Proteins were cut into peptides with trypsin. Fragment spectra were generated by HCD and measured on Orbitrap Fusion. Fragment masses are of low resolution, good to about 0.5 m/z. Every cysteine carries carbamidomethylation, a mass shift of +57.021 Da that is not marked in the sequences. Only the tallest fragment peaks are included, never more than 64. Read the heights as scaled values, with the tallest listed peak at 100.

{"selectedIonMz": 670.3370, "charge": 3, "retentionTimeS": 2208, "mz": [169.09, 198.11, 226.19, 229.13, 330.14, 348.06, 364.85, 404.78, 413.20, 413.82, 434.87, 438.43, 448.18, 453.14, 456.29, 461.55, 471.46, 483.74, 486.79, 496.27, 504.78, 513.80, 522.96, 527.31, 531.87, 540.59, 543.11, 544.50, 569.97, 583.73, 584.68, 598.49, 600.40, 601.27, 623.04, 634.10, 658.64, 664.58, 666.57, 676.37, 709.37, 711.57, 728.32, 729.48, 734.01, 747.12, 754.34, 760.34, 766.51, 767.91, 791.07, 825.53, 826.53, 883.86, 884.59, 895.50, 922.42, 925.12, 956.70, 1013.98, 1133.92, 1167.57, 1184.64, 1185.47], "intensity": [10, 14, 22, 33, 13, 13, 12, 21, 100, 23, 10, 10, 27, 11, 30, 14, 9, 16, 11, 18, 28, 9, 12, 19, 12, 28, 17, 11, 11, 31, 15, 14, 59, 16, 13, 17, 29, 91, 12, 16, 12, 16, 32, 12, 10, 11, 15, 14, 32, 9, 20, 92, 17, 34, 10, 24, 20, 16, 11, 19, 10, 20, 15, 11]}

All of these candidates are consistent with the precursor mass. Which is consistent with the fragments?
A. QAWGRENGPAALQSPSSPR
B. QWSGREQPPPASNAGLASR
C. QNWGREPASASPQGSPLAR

Which one? C, QNWGREPASASPQGSPLAR. The number of matched b and y ions is 10 for A, 1 for B and 14 for C.

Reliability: firm
Marked peaks: b2-NH3 = 226.19 | y2-NH3 or y4++ = 229.13 | y7++ = 364.85 | y8++ = 413.20 | b7++ = 434.87 | y4 = 456.29 | b9-H2O++ = 504.78 | b9++ = 513.80 | b11-H2O++ or y17-H2O+++ = 583.73 | y6 = 600.40 | y6 isotope = 601.27 | precursor-H2O+++ = 664.58 | y7 = 728.32 | y7 isotope = 729.48 | b14++ = 734.01 | b6-NH3 = 754.34 | y16++ = 791.07 | y8 = 825.53 | y8 isotope = 826.53 | y17++ = 883.86 | b8-NH3 = 922.42 | b11 = 1184.64 | b11 isotope = 1185.47